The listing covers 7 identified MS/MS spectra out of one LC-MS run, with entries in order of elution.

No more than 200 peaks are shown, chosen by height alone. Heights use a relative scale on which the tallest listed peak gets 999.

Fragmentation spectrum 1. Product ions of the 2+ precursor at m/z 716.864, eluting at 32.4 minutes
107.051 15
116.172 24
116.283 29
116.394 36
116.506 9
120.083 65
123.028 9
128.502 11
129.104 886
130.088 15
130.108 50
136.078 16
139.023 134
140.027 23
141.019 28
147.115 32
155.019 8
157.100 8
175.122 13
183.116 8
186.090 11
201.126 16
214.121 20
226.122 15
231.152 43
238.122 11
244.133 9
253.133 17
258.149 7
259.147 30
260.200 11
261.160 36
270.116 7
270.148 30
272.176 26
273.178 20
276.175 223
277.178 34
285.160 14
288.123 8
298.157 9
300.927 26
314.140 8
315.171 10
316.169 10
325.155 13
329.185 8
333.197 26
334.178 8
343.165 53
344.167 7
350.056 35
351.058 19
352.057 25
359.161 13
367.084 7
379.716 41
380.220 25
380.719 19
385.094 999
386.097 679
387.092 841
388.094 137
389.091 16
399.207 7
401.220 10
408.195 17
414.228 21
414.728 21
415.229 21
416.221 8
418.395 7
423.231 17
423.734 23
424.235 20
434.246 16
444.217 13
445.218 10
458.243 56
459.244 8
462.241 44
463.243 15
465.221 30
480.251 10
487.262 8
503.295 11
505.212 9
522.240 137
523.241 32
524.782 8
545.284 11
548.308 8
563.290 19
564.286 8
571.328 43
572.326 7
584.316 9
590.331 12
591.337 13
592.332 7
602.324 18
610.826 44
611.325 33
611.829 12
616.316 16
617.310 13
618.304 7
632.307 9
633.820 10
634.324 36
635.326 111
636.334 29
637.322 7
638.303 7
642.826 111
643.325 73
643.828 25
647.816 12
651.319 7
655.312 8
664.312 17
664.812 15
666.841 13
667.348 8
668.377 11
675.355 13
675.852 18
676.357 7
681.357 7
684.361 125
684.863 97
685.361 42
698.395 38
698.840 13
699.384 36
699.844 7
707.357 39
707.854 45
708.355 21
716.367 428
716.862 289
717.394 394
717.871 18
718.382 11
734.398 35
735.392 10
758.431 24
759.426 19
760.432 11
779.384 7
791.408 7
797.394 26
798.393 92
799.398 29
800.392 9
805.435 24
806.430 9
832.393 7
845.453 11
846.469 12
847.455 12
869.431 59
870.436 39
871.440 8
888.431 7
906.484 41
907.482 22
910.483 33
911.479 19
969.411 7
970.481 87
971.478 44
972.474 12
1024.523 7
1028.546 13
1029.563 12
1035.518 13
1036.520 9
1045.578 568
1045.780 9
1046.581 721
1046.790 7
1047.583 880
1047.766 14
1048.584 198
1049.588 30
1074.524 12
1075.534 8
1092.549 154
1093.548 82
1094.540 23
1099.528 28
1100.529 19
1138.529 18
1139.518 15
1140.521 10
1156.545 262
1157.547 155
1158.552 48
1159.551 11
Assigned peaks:
immonium F: 120.083
y1-H2O: 129.104
y1-NH3: 130.088
y1-H2O M+1: 130.108
immonium Y: 136.078
y1: 147.115
y2-NH3: 244.133
b2-NH3: 259.147
y2: 261.160
b2: 276.175
b2 M+1: 277.178
b3-NH3: 316.169
b3: 333.197
y4-CH4SO: 401.220
y3: 408.195
a4: 434.246
y5-CH4SO: 458.243
y5-CH4SO M+1: 459.244
b4: 462.241
b4 M+1: 463.243
y4: 465.221
y5-NH3: 505.212
y5: 522.240
y5 M+1: 523.241
b5-H2O: 545.284
b5: 563.290
y6-CH4SO: 571.328
y6-CH4SO M+1: 572.326
y12-CH4SO++: 610.826
y12-CH4SO++ M+1: 611.325
y12-CH4SO++ M+2: 611.829
b6-H2O: 616.316
y6-NH3: 618.304
y12-H2O++: 633.820
b6: 634.324
y6: 635.326
y6 M+1: 636.334
y12++: 642.826
y12++ M+1: 643.325
y12++ M+2: 643.828
precursor-CH4SO++: 684.361
precursor-CH4SO++ M+1: 684.863
precursor-CH4SO++ M+2: 685.361
precursor-H2O++: 707.357
precursor-NH3++: 707.854
precursor-NH3++ M+1: 708.355
y7-CH4SO: 734.398
b7-H2O: 779.384
b7: 797.394
y7: 798.393
y7 M+1: 799.398
y8-CH4SO: 805.435
y8: 869.431
y8 M+1: 870.436
y8 M+2: 871.440
y9-CH4SO: 906.484
y9-CH4SO M+1: 907.482
b8: 910.483
b8 M+1: 911.479
y9: 970.481
y9 M+1: 971.478
y9 M+2: 972.474
b10: 1024.523
y10-CH4SO: 1035.518
y10-CH4SO M+1: 1036.520
y11-CH4SO: 1092.549
y11-CH4SO M+1: 1093.548
y10: 1099.528
y10 M+1: 1100.529
y11-H2O: 1138.529
y11-NH3: 1139.518
y11-NH3 M+1: 1140.521
y11: 1156.545
y11 M+1: 1157.547
y11 M+2: 1158.552
y11 M+3: 1159.551
Candidate sequences:
* FKGETAYLGGM(ox)NK isolated at M+1 (99%)
Chemical formula: C63H98N16O20S; Explained intensity: 34%

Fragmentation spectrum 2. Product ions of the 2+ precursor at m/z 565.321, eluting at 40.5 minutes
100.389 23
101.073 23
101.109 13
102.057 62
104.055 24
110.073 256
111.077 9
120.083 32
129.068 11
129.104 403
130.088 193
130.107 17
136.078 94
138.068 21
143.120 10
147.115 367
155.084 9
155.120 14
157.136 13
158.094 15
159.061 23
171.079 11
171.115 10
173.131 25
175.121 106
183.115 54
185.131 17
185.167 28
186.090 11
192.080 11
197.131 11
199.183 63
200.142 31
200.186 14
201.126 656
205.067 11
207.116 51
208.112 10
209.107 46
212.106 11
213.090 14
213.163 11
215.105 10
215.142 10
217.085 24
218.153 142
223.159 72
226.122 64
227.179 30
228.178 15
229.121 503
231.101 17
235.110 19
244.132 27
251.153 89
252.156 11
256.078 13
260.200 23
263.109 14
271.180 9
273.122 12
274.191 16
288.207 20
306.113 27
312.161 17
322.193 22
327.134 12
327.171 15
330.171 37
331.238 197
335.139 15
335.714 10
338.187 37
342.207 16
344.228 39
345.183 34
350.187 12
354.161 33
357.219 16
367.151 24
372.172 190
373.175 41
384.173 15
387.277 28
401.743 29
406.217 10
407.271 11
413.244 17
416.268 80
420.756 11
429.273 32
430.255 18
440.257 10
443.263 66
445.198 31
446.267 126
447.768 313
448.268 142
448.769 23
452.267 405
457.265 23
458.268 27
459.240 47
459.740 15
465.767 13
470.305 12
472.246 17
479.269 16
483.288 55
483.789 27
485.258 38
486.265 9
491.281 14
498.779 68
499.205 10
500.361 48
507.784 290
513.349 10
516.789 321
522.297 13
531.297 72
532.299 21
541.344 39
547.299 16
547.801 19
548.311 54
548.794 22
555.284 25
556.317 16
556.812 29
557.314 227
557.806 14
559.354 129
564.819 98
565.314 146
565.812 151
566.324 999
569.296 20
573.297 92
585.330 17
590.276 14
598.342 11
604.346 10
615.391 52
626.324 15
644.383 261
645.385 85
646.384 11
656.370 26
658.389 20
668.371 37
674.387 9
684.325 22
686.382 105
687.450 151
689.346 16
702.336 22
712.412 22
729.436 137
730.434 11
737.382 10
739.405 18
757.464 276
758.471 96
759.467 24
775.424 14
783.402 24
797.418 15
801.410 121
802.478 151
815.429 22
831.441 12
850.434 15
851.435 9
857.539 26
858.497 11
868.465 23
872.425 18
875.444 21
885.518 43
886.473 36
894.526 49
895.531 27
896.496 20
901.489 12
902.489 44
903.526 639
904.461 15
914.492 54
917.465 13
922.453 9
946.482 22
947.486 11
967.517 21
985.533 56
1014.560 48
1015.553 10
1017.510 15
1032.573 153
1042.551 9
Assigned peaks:
immonium Q: 101.073
immonium H: 110.073
immonium H M+1: 111.077
immonium Y: 136.078
y1-NH3: 158.094
y1: 175.121
a2: 207.116
b2: 235.110
y2-NH3: 271.180
y2: 288.207
b3-H2O: 354.161
b3: 372.172
b3 M+1: 373.175
y3: 416.268
y7++: 447.768
y7++ M+1: 448.268
y7++ M+2: 448.769
a4: 457.265
y8++: 483.288
y8++ M+1: 483.789
b4: 485.258
b4 M+1: 486.265
y4: 531.297
y4 M+1: 532.299
precursor++: 564.819
b5: 598.342
y5: 644.383
y5 M+1: 645.385
y5 M+2: 646.384
y6: 757.464
y6 M+1: 758.471
y7: 894.526
y7 M+1: 895.531
Candidate sequences:
* YAHLLDQIR isolated at M+1 (99%)
Chemical formula: C51H81N15O14; Explained intensity: 20%

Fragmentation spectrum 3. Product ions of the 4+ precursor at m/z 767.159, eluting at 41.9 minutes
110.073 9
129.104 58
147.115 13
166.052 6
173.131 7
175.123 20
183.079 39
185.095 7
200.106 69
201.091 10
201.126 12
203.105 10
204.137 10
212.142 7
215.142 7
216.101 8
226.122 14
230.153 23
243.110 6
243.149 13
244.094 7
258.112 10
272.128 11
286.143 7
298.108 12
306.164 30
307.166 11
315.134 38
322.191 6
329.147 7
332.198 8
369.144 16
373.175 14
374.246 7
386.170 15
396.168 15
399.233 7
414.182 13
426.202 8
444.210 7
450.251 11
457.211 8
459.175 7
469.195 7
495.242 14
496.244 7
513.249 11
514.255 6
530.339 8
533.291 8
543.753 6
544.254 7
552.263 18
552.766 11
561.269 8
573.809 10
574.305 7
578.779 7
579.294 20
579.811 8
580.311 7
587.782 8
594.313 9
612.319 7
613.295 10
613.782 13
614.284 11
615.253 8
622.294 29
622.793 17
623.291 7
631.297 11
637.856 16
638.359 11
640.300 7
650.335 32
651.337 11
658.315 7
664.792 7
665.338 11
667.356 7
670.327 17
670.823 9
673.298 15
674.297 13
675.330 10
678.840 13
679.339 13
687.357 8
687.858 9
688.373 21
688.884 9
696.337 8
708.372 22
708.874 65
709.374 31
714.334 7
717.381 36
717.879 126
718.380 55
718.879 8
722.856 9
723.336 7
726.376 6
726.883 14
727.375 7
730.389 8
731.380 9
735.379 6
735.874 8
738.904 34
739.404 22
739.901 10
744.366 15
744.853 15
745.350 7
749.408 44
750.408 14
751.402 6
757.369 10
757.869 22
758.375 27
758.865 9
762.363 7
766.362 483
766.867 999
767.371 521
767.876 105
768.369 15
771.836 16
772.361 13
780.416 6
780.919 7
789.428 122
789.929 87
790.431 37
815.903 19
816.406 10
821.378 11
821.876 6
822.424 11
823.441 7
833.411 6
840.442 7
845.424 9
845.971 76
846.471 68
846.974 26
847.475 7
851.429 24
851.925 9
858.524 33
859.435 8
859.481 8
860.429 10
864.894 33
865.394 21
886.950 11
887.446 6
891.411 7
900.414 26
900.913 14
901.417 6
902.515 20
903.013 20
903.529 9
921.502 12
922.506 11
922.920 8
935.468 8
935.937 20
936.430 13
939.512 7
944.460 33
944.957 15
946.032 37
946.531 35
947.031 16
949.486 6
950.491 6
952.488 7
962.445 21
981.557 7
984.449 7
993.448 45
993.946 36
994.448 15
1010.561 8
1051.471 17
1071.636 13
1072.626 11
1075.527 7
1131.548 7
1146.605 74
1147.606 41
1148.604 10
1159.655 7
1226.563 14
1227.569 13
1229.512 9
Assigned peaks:
y1: 175.123
int. GAS: 216.101
b2-NH3: 226.122
int. NGA: 243.110
b2: 243.149
y2: 322.191
int. AEQ: 329.147
y3: 450.251
b11-NH3++: 543.753
b11-NH3++ M+1: 544.254
b11++: 552.263
b11++ M+1: 552.766
y10++: 573.809
y10++ M+1: 574.305
b12-H2O++: 578.779
y4: 579.294
b12++: 587.782
b13-H2O++: 622.294
b13-H2O++ M+1: 622.793
b13-H2O++ M+2: 623.291
b13++: 631.297
y11++: 637.856
y11++ M+1: 638.359
y5: 650.335
y5 M+1: 651.337
b6-NH3: 670.327
b14-H2O++: 678.840
b14-NH3++: 679.339
b6: 687.357
y12++: 688.373
y13-NH3++: 730.389
b15-H2O++: 735.379
b15-NH3++: 735.874
y13++: 738.904
y13++ M+1: 739.404
y13++ M+2: 739.901
b7: 744.366
y6: 749.408
y6 M+1: 750.408
y14-H2O++: 780.416
y14-NH3++: 780.919
y14++: 789.428
y14++ M+1: 789.929
y14++ M+2: 790.431
b8: 845.424
y15++: 845.971
y15++ M+1: 846.471
y15++ M+2: 846.974
y15++ M+3: 847.475
b18-H2O++: 886.950
b18-H2O++ M+1: 887.446
y16++: 902.515
y16++ M+1: 903.013
y17++: 946.032
y17++ M+1: 946.531
y17++ M+2: 947.031
y18++: 981.557
y10: 1146.605
y10 M+1: 1147.606
y10 M+2: 1148.604
Candidate sequences:
* NKTTNQGTSNGASLITTTKPNSVVAEQFR isolated at M+1 (99%)
Chemical formula: C128H214N40O47; Explained intensity: 24%

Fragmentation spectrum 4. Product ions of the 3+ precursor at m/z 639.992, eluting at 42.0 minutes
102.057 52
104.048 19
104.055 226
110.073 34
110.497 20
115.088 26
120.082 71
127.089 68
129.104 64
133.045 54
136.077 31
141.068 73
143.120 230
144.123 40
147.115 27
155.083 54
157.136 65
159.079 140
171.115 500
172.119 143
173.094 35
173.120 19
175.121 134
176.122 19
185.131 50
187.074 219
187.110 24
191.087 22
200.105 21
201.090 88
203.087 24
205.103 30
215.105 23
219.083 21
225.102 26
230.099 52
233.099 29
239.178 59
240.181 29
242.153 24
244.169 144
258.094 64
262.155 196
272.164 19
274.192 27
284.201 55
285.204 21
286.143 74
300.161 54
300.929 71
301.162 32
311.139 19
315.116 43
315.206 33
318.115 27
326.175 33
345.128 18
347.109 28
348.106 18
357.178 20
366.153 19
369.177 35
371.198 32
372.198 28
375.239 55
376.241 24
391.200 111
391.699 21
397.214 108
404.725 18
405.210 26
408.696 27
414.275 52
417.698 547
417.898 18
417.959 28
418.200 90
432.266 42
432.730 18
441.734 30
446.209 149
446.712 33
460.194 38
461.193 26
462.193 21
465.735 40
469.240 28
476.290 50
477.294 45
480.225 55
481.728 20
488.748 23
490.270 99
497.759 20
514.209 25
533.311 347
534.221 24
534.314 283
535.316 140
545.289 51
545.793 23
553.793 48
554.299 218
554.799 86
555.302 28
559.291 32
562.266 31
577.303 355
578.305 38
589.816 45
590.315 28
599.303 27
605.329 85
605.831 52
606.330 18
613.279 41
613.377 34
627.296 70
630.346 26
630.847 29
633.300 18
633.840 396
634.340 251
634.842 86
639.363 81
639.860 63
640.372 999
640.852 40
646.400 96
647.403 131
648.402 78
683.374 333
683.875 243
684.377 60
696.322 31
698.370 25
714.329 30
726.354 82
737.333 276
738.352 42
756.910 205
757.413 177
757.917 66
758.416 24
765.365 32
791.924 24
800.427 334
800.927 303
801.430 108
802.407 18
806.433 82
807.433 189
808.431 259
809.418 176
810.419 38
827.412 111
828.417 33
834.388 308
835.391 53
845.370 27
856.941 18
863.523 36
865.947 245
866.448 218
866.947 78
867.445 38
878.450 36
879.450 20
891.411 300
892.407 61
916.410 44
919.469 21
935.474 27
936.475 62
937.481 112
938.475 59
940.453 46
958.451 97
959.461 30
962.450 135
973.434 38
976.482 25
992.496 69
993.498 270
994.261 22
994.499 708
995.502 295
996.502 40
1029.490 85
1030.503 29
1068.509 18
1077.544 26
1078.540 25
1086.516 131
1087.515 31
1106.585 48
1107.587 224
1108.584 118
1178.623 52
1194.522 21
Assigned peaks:
immonium E: 102.057
immonium M: 104.055
immonium F: 120.082
a2: 159.079
y1: 175.121
y1 M+1: 176.122
b2: 187.074
y2: 262.155
b3: 318.115
int. MSF: 366.153
y3: 391.200
y5: 562.266
y11++: 605.329
y11++ M+1: 605.831
y11++ M+2: 606.330
y12++: 633.840
y12++ M+1: 634.340
y12++ M+2: 634.842
y13++: 683.374
y13++ M+1: 683.875
y13++ M+2: 684.377
y14++: 756.910
y14++ M+1: 757.413
y14++ M+2: 757.917
y14++ M+3: 758.416
y15++: 800.427
y15++ M+1: 800.927
y15++ M+2: 801.430
y16-H2O++: 856.941
y16++: 865.947
y16++ M+1: 866.448
y16++ M+2: 866.947
y16++ M+3: 867.445
Candidate sequences:
* GEMSFVGPRPSPLGNESR isolated at M+1 (99%)
Chemical formula: C81H129N25O27S; Explained intensity: 26%

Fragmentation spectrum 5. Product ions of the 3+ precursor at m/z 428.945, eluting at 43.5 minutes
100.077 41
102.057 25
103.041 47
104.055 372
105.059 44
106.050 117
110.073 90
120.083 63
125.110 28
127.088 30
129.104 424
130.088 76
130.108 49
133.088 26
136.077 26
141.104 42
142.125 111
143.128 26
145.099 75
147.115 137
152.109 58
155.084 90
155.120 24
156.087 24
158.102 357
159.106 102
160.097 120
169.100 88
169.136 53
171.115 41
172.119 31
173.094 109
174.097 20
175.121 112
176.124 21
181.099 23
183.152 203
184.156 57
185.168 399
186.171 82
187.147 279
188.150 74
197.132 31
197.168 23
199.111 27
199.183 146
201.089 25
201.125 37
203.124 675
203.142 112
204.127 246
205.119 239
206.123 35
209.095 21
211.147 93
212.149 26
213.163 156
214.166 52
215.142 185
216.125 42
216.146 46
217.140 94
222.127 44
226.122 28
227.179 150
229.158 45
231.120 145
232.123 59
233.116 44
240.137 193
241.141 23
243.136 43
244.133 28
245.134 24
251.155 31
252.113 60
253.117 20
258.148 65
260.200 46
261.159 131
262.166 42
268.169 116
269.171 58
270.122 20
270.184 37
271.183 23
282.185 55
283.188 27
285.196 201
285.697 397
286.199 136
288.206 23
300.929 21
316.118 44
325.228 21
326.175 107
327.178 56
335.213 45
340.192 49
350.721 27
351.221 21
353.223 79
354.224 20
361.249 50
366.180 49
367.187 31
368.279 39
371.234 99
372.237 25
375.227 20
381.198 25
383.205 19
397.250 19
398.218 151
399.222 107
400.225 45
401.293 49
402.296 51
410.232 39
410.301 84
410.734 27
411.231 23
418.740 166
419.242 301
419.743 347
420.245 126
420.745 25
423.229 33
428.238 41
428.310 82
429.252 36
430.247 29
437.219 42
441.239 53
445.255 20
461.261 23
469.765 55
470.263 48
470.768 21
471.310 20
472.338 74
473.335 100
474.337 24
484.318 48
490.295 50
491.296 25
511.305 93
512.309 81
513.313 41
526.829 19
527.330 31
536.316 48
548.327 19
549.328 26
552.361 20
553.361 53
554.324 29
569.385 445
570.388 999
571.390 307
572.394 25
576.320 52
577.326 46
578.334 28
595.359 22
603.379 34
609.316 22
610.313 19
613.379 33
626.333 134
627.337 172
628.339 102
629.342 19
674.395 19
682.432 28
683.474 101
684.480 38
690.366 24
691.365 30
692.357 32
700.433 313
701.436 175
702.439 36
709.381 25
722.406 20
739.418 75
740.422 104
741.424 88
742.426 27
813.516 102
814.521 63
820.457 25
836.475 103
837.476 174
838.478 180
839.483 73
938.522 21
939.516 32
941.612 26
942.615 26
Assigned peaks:
immonium E: 102.057
y1-H2O: 129.104
y1-NH3: 130.088
y1-H2O M+1: 130.108
y1: 147.115
a2: 185.168
a2 M+1: 186.171
b2: 213.163
b2 M+1: 214.166
y2: 260.200
y6++: 350.721
y6++ M+1: 351.221
y3: 361.249
y8++: 471.310
y4: 490.295
y4 M+1: 491.296
y9-H2O++: 526.829
y9-H2O++ M+1: 527.330
y5: 603.379
y6: 700.433
y6 M+1: 701.436
y6 M+2: 702.439
y7: 813.516
y7 M+1: 814.521
y8: 941.612
y8 M+1: 942.615
Candidate sequences:
* VIEKLPLETIK isolated at M+2 (90%)
Chemical formula: C60H107N13O17; Explained intensity: 15%

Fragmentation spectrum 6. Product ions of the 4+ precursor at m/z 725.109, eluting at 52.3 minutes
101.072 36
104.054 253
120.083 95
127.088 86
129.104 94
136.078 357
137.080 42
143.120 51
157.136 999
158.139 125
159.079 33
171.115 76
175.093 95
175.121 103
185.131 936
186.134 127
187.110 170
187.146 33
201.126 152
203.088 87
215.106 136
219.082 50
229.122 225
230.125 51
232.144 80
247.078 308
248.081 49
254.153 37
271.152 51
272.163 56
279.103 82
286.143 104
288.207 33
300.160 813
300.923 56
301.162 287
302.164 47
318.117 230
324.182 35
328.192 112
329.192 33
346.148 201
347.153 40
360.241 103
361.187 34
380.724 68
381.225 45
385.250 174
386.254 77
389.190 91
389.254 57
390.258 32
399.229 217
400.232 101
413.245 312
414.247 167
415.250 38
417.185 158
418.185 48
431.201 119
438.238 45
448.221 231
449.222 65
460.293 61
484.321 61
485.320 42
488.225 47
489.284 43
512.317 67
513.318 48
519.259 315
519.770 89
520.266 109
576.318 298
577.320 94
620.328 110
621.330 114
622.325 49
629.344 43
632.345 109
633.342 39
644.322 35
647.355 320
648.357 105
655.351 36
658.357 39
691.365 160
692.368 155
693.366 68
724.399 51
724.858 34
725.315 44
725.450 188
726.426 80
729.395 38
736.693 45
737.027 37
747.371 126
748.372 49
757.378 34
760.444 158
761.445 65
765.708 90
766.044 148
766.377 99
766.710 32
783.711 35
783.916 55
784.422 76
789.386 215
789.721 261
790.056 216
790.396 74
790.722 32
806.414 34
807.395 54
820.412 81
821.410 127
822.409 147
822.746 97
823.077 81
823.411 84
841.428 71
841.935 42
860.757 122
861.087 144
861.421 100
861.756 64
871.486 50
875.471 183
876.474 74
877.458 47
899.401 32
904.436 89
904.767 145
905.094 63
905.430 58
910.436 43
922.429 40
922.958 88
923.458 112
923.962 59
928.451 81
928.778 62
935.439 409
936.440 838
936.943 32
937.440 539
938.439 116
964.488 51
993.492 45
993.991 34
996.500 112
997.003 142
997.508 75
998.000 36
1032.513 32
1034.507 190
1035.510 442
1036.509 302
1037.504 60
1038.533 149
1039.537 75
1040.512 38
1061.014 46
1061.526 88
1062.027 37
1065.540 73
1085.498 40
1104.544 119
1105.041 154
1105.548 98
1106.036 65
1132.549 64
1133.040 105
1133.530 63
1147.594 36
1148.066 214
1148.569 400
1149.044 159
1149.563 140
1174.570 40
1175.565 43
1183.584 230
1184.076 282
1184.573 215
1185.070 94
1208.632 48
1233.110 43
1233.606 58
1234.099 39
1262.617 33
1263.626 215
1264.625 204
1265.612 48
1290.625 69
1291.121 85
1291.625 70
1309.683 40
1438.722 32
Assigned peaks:
immonium M: 104.054
immonium F: 120.083
y1-H2O: 129.104
immonium Y: 136.078
immonium Y M+1: 137.080
a2: 157.136
a2 M+1: 158.139
b2: 185.131
b2 M+1: 186.134
y7+++: 254.153
int. TGL: 272.163
int. DVA: 286.143
int. DLA: 300.160
int. DLA M+1: 301.162
int. DLA M+2: 302.164
int. AMD: 318.117
y6++: 324.182
int. MDV: 346.148
int. MDV M+1: 347.153
y3: 360.241
y7++: 380.724
y7++ M+1: 381.225
int. AMDV: 417.185
int. AMDV M+1: 418.185
b4: 431.201
y8++: 438.238
y4: 489.284
y9++: 519.770
y5: 576.318
y5 M+1: 577.320
y6-H2O: 629.344
y6: 647.355
y6 M+1: 648.357
y12++: 655.351
y19+++: 736.693
y19+++ M+1: 737.027
y7: 760.444
y7 M+1: 761.445
y20+++: 765.708
y20+++ M+1: 766.044
y20+++ M+2: 766.377
y20+++ M+3: 766.710
y14++: 783.916
y14++ M+1: 784.422
y21+++: 789.386
y21+++ M+1: 789.721
y21+++ M+2: 790.056
y21+++ M+3: 790.396
y22+++: 822.409
y22+++ M+1: 822.746
y22+++ M+2: 823.077
y22+++ M+3: 823.411
y15++: 841.428
y15++ M+1: 841.935
y23+++: 860.757
y23+++ M+1: 861.087
y23+++ M+2: 861.421
y23+++ M+3: 861.756
y8: 875.471
y8 M+1: 876.474
y24+++: 904.436
y24+++ M+1: 904.767
y24+++ M+2: 905.094
y24+++ M+3: 905.430
y16++: 922.958
y16++ M+1: 923.458
y16++ M+2: 923.962
y17++: 996.500
y17++ M+1: 997.003
y17++ M+2: 997.508
y9: 1038.533
y9 M+1: 1039.537
y18++: 1061.014
y19++: 1104.544
y19++ M+1: 1105.041
y19++ M+2: 1105.548
y20++: 1148.066
y20++ M+1: 1148.569
y21-H2O++: 1174.570
y21++: 1183.584
y21++ M+1: 1184.076
y21++ M+2: 1184.573
y21++ M+3: 1185.070
y11: 1208.632
y22++: 1233.110
y22++ M+1: 1233.606
y22++ M+2: 1234.099
y23++: 1290.625
y23++ M+1: 1291.121
y23++ M+2: 1291.625
y12: 1309.683
y13: 1438.722
Candidate sequences:
* IAMDVASSEFYDKETGLYDLASEGRK isolated at M+2 (99%)
Chemical formula: C126H195N31O45S; Explained intensity: 53%

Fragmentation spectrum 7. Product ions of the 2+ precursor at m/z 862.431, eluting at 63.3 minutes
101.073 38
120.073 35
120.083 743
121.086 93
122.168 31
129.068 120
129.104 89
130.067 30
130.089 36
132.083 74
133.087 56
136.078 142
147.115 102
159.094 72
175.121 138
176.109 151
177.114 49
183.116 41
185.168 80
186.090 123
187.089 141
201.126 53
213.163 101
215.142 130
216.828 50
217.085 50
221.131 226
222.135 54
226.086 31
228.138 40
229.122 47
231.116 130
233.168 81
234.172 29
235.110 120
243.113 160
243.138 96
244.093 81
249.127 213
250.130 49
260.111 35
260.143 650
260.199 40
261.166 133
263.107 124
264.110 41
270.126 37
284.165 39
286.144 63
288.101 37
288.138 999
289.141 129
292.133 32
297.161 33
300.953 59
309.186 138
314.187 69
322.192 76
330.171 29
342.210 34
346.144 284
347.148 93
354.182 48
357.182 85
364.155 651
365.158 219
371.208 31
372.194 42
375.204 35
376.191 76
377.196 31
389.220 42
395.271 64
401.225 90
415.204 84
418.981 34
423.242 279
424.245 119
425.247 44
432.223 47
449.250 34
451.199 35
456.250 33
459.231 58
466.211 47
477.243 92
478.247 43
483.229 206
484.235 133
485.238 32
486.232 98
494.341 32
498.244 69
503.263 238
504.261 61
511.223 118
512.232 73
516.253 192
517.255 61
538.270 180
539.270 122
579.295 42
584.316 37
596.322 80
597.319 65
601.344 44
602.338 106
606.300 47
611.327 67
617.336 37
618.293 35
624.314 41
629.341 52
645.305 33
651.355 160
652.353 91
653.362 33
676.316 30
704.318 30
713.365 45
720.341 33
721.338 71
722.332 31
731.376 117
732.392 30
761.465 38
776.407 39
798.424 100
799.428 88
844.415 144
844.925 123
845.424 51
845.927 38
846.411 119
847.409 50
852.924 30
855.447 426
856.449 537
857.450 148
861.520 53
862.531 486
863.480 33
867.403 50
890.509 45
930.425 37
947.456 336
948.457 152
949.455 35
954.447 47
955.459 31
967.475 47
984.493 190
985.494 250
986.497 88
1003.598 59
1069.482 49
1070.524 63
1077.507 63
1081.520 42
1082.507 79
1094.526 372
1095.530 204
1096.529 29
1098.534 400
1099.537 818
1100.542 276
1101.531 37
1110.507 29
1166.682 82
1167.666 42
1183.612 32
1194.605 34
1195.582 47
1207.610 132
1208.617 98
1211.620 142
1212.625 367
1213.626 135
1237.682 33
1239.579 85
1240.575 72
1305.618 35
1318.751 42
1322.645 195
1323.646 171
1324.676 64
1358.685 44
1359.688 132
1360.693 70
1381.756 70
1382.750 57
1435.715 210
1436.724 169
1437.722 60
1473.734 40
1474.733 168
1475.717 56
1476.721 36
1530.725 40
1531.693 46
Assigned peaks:
immonium F: 120.083
immonium F M+1: 121.086
y1: 175.121
a2: 221.131
a2 M+1: 222.135
b2-H2O: 231.116
b2: 249.127
b2 M+1: 250.130
y2: 322.192
int. IDT: 330.171
b3-H2O: 346.144
b3-H2O M+1: 347.148
int. LNE: 357.182
b3: 364.155
b3 M+1: 365.158
int. DFL: 376.191
int. DFL M+1: 377.196
y3: 423.242
y3 M+1: 424.245
y3 M+2: 425.247
int. TDFL: 477.243
int. TDFL M+1: 478.247
a4: 483.229
a4 M+1: 484.235
a4 M+2: 485.238
b4: 511.223
y4: 538.270
y4 M+1: 539.270
b5-H2O: 606.300
b5: 624.314
y5: 651.355
y5 M+1: 652.353
y5 M+2: 653.362
b6-H2O: 720.341
b6-H2O M+1: 721.338
y6: 798.424
y6 M+1: 799.428
y7: 855.447
y7 M+1: 856.449
y7 M+2: 857.450
b7: 867.403
y8-NH3: 967.475
y8: 984.493
y8 M+1: 985.494
y8 M+2: 986.497
y9-NH3: 1081.520
y9: 1098.534
y9 M+1: 1099.537
y9 M+2: 1100.542
y10-NH3: 1194.605
y10: 1211.620
y10 M+1: 1212.625
y10 M+2: 1213.626
y11: 1358.685
y11 M+1: 1359.688
y11 M+2: 1360.693
y12: 1473.734
y12 M+1: 1474.733
Candidate sequences:
* FTDFLNEGFIDTFR isolated at M+2 (99%)
Chemical formula: C81H112N18O24; Explained intensity: 44%

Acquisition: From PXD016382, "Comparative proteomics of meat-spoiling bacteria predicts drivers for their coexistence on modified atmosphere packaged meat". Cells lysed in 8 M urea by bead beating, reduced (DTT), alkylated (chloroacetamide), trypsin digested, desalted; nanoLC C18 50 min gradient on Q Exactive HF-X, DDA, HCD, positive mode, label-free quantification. Recorded for this sample: material: bacterial cells; medium: meat simulation medium; time: exponential growth phase. Cleavage enzyme: trypsin. Instrument and fragmentation method: Q Exactive HF-X, HCD.